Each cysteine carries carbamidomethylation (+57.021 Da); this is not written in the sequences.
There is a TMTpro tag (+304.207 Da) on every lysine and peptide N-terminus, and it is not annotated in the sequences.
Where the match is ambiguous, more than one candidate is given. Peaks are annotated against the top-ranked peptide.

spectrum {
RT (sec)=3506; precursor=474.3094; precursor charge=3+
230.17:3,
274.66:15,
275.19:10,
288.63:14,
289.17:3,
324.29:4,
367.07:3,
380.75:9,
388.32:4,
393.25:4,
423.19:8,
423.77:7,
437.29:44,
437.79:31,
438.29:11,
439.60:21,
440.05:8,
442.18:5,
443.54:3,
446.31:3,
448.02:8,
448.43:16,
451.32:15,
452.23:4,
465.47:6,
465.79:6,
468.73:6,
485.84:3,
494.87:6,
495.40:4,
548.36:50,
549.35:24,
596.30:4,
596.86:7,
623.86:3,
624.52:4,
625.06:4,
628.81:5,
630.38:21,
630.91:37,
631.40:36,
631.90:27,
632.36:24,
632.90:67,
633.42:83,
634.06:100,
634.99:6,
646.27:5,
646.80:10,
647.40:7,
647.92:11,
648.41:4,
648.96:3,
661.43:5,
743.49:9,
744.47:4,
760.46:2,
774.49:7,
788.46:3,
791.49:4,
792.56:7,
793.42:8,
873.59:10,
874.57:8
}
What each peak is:
m/z 451.32: y1
m/z 548.36: y2
m/z 274.66: y2++
m/z 661.43: y3
m/z 774.49: y4
m/z 423.19: y5++
m/z 288.63: b2++
m/z 647.40: b3
m/z 760.46: b4
m/z 380.75: b4++
m/z 873.59: b5
m/z 437.29: b5++
m/z 485.84: b6++
m/z 630.38: b3-NH3
m/z 452.23: y1 isotope
m/z 549.35: y2 isotope
Best candidate: RDALLPK, firm, 99%
Mods: only the fixed ones | Chemical formula: C52[13C]14H115N13[15N]4O16 | Calculated mass: 1419.9059 Da | Error: +0.3 ppm | Explained intensity: 27% | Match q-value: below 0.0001 | Neutral mass: 1419.906 Da

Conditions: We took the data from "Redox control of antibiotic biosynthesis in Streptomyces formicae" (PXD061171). The sample was obtained from Streptomyces formicae. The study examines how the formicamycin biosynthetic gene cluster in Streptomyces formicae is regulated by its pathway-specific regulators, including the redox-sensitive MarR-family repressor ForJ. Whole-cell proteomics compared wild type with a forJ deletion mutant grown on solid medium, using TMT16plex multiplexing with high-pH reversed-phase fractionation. Conditions of this sample: material: whole-cell biomass; medium: SFM agar; time: 5 days growth. Enzyme: trypsin. For these measurements the instrument was Orbitrap Eclipse and fragmentation was done by CID. Low-resolution MS/MS; allow 0.5 m/z on fragment masses.